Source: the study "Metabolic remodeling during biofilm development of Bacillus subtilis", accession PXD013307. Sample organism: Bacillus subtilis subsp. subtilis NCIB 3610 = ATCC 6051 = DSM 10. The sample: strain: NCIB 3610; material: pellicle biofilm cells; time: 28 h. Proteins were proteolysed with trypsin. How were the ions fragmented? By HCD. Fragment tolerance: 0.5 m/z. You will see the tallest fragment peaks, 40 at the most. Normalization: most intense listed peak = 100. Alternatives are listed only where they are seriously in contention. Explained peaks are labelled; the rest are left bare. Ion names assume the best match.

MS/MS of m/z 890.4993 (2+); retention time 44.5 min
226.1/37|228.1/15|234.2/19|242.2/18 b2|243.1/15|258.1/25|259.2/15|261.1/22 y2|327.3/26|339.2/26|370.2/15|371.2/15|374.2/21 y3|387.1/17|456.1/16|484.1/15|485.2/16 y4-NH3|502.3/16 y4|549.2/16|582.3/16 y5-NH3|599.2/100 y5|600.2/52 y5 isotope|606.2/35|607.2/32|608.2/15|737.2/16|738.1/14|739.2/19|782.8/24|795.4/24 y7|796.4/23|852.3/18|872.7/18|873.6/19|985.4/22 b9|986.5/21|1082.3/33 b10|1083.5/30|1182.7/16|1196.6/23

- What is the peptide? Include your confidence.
  KLEGSDIEIPVPQLNK (prob. 99%)

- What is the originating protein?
  SPbeta prophage-derived uncharacterized protein YopQ (yopQ, O34448), residues 158 to 173.

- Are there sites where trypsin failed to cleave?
  The count is 1, after K1.

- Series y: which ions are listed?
  y2, y3, y4, y5 and y7.

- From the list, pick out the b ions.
  b2, b9 and b10.